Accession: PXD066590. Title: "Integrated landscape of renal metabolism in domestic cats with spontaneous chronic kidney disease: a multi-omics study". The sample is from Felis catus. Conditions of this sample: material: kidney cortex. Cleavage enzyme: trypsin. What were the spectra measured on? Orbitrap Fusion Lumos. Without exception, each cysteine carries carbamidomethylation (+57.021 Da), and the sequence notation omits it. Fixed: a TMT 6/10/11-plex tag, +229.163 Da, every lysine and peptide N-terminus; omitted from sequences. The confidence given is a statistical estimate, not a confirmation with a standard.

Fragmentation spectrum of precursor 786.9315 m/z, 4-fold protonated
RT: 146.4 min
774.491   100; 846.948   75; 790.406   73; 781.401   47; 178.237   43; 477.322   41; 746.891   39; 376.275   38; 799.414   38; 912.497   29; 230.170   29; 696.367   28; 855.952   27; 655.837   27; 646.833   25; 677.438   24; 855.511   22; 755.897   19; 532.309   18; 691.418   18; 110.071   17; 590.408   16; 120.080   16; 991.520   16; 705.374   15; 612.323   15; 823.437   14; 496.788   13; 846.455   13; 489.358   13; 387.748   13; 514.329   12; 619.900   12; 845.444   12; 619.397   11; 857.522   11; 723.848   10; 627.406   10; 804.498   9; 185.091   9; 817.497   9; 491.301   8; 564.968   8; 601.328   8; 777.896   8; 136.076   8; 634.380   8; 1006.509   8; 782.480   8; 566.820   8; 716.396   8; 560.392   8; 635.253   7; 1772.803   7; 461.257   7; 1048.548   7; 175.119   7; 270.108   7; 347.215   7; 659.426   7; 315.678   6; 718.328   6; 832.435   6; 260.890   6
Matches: {"GLQVVEHACSVTSLLLGETM(+15.99)PSITK": "99%"}
Mods: oxidation on M20
Chemical formula: C131[13C]8H236N32[15N]2O43S2
Calculated mass: 3143.6976 Da
Cleavages seen: 16 of 24
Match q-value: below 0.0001
Organism: Felis catus
Observed mass: 3143.697 Da
Residues whose order the peaks leave open: G1-V4, V5-E6, L16-M20
Assigned peaks: y1 = 376.275, y2 = 477.322, y3 = 590.408, y4 = 677.438, y5 = 774.491, y5++ = 387.748, b4 = 627.406, b6 = 855.511, b7++ = 496.788, b8++ = 532.309, b9++ = 612.323, b10++ = 655.837, b11++ = 705.374, b12++ = 755.897, b13++ = 799.414, b14++ = 855.952, b15++ = 912.497, y4-H2O = 659.426, y6-CH4SO = 857.522, b10-H2O++ = 646.833, b11-H2O++ = 696.367, b12-H2O++ = 746.891, b13-H2O++ = 790.406, b14-H2O++ = 846.948, int(PS) = 185.091, imm. H = 110.071, cleaved tag = 230.170